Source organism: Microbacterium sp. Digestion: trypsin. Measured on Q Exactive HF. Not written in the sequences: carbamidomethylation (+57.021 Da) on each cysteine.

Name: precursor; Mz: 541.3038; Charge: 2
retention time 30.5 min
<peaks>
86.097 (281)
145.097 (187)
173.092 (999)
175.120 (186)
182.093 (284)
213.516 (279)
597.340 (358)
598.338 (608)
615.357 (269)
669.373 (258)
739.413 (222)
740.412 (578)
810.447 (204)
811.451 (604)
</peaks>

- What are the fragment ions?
  y1 +R	175.120
y5	597.340
y7 +AA	739.413
y8 +A	810.447
b2 +TA	173.092
a2	145.097

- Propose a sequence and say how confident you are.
  TAVAAAPEPVR [very strong]

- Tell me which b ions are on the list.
  b2.